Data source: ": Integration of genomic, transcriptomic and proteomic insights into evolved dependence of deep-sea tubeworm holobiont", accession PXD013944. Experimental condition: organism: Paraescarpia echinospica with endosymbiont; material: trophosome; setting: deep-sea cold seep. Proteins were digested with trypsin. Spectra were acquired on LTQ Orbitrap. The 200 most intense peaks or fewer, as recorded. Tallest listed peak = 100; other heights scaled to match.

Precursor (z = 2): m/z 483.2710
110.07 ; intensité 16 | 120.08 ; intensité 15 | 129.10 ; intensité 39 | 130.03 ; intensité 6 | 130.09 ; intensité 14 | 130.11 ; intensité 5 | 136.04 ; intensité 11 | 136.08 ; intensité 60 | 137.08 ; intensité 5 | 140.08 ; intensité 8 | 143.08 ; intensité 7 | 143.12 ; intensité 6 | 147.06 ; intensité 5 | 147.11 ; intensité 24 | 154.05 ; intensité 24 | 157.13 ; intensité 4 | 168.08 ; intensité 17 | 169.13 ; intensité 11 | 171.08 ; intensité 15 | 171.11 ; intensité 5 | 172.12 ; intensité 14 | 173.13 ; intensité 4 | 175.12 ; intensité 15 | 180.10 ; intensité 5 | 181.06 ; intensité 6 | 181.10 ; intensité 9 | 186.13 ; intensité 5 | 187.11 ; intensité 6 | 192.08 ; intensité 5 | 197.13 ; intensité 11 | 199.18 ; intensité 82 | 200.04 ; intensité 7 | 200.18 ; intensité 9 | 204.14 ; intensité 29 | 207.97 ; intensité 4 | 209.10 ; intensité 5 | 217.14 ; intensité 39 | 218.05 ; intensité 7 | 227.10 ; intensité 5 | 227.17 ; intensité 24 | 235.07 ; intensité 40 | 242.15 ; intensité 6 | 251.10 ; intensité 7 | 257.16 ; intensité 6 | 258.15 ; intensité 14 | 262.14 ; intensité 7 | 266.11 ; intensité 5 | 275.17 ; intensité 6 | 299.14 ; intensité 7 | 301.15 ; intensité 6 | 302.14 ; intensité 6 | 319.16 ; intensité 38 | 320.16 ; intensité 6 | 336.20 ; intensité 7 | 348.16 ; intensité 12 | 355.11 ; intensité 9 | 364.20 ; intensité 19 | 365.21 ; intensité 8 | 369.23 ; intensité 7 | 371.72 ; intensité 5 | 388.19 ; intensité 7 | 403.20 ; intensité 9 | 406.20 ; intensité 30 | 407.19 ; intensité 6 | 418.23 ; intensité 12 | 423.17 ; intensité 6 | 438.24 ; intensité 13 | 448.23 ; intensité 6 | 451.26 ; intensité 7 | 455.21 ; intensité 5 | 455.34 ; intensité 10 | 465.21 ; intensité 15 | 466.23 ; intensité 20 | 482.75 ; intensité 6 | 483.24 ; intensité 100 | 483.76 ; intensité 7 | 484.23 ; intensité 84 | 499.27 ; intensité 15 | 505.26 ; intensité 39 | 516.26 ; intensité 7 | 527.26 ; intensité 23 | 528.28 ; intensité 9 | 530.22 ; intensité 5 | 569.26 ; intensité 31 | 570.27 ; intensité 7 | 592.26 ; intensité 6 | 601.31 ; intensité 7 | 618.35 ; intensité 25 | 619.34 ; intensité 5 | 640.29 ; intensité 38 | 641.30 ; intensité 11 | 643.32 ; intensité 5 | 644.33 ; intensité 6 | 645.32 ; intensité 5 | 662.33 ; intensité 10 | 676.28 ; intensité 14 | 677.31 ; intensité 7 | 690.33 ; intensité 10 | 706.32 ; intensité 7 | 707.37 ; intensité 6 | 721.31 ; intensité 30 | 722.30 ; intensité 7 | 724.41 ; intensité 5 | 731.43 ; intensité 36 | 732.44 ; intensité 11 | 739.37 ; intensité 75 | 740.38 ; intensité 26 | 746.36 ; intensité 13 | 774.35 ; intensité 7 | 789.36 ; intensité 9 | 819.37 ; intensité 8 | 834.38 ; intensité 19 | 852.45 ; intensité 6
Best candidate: LIVAYSGDK [99%]
Modifications: none | Elemental formula: C44H72N10O14 | Precursor error: +4.7 ppm | Cleavages seen: 8 of 8 | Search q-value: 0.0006 | Residues the ladder does not order: none
Ions assigned: 129.10 is y1-H2O | 130.09 is y1-NH3 | 130.11 is y1-H2O isotope | 136.08 is imm(Y) | 137.08 is imm(Y) isotope | 147.11 is y1 | 199.18 is a2 | 200.18 is a2 isotope | 227.17 is b2 | 262.14 is y2 | 301.15 is y3-H2O | 302.14 is y3-NH3 | 319.16 is y3 | 388.19 is y4-H2O | 406.20 is y4 | 569.26 is y5 | 640.29 is y6 | 641.30 is y6 isotope | 739.37 is y7 | 740.38 is y7 isotope | 852.45 is y8
Looks chimeric with: SM(ox)LISVDGK (2+, m/z 483.25): 204.14 is y2 | 235.07 is b2 | 348.16 is b3 | 418.23 is y4 | 505.26 is y5 | 618.35 is y6 | 731.43 is y7